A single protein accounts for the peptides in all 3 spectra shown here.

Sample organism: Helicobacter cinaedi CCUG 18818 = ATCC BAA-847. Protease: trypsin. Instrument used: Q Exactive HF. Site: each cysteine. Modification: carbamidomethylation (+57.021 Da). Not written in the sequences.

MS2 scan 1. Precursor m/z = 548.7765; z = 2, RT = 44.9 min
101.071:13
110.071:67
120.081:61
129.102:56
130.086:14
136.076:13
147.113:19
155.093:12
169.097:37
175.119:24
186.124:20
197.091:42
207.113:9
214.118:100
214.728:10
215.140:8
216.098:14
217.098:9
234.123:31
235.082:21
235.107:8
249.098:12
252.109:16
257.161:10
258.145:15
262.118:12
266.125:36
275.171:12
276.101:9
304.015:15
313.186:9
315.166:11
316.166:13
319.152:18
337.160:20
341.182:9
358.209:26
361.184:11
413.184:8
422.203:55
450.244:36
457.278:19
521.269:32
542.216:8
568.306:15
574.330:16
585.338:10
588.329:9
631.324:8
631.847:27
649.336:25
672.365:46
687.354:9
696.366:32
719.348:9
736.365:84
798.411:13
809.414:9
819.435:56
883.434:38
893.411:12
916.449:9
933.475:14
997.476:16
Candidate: VNFSQVM[+15.9949]QK
Est. probability: 0.99
Lower-ranked matches: none found
Matched peaks: 101.071 -> Q immonium | 120.081 -> F immonium | 129.102 -> y(1)-H2O | 130.086 -> y(1)-NH3 | 147.113 -> y(1) | 186.124 -> a(2) | 197.091 -> b(2)-NH3 | 214.118 -> b(2) | 257.161 -> y(2)-H2O | 258.145 -> y(2)-NH3 | 275.171 -> y(2) | 315.166 -> int. SQV | 358.209 -> y(3)-CH4SO | 361.184 -> b(3) | 422.203 -> y(3) | 457.278 -> y(4)-CH4SO | 585.338 -> y(5)-CH4SO | 649.336 -> y(5) | 672.365 -> y(6)-CH4SO | 736.365 -> y(6) | 819.435 -> y(7)-CH4SO | 883.434 -> y(7) | 933.475 -> y(8)-CH4SO | 997.476 -> y(8)

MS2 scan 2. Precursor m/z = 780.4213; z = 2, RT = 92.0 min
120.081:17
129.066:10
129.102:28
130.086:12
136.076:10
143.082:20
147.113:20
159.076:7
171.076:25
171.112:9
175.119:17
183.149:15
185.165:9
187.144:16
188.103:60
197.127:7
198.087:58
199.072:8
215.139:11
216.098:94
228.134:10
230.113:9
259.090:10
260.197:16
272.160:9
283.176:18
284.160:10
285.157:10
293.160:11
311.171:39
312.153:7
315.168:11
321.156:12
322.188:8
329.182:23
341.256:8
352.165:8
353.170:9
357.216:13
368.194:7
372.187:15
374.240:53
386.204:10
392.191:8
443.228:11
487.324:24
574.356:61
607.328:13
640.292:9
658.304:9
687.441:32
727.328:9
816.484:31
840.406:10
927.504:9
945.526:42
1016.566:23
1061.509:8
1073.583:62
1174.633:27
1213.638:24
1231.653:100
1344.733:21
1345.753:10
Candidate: NTLGTGAEELSINLK
Est. probability: 0.99
Lower-ranked matches: none found
Matched peaks: 129.066 -> int. GA | 129.102 -> y(1)-H2O | 130.086 -> y(1)-NH3 | 147.113 -> y(1) | 159.076 -> int. GT | 171.112 -> int. LG | 187.144 -> int. TL-CO | 188.103 -> a(2) | 197.127 -> int. TL-H2O | 198.087 -> b(2)-H2O | 199.072 -> b(2)-NH3 | 215.139 -> int. TL | 216.098 -> b(2) | 228.134 -> int. IN | 230.113 -> int. TGA | 260.197 -> y(2) | 272.160 -> int. TLG | 311.171 -> b(3)-H2O | 312.153 -> b(3)-NH3 | 315.168 -> int. SIN | 329.182 -> b(3) | 357.216 -> y(3)-NH3 | 368.194 -> b(4)-H2O | 374.240 -> y(3) | 386.204 -> b(4) | 487.324 -> y(4) | 574.356 -> y(5) | 607.328 -> y(12)-H2O 2+ | 687.441 -> y(6) | 727.328 -> b(8)-NH3 | 816.484 -> y(7) | 945.526 -> y(8) | 1016.566 -> y(9) | 1073.583 -> y(10) | 1174.633 -> y(11) | 1213.638 -> y(12)-H2O | 1231.653 -> y(12) | 1344.733 -> y(13)

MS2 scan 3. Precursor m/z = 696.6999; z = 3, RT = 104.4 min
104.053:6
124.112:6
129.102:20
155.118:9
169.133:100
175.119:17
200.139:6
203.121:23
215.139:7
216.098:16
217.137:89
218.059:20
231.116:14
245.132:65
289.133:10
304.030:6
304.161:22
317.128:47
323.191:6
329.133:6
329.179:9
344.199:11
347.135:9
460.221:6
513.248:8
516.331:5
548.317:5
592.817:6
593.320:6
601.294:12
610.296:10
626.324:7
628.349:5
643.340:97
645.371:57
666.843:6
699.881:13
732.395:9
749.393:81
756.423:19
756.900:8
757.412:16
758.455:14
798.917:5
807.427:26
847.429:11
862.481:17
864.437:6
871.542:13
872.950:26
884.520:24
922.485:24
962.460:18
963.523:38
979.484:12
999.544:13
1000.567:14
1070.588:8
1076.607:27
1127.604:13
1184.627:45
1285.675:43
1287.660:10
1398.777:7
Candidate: LMVMTNLTGGADKLPLEER
Est. probability: 0.99
Lower-ranked matches: none found
Matched peaks: 104.053 -> M immonium | 175.119 -> y(1) | 203.121 -> int. MV-CO | 215.139 -> int. LT | 216.098 -> int. TN | 217.137 -> a(2) | 231.116 -> int. MV | 245.132 -> b(2) | 304.161 -> y(2) | 329.179 -> int. TNL | 344.199 -> b(3) | 347.135 -> int. MTN | 460.221 -> int. MTNL | 592.817 -> y(11) 2+ | 593.320 -> y(11) 2+ isotope | 643.340 -> y(5) | 666.843 -> b(13) 2+ | 699.881 -> y(13) 2+ | 756.423 -> y(6) | 756.900 -> y(14) 2+ | 798.917 -> y(15)-NH3 2+ | 807.427 -> y(15) 2+ | 864.437 -> y(16)-NH3 2+ | 872.950 -> y(16) 2+ | 884.520 -> y(7) | 922.485 -> y(17) 2+ | 979.484 -> y(18)-NH3 2+ | 999.544 -> y(8) | 1070.588 -> y(9) | 1127.604 -> y(10) | 1184.627 -> y(11) | 1285.675 -> y(12)
Probable second peptide in the scan: RVFITDDDKELLPPYLR (3+, m/z 697.38): 516.331 -> b(4) | 548.317 -> y(4) | 645.371 -> y(5) | 758.455 -> y(6) | 847.429 -> b(7) | 871.542 -> y(7) | 962.460 -> b(8)

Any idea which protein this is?
Type VI secretion protein, VC_A0107 family (HCBAA847_1598, A0AAI8MNF5).

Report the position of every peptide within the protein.
LMVMTNLTGGADKLPLEER (33-51), VNFSQVMQK (59-67), NTLGTGAEELSINLK (78-92).

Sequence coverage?
The covered part amounts to 43 of 161 residues (27%).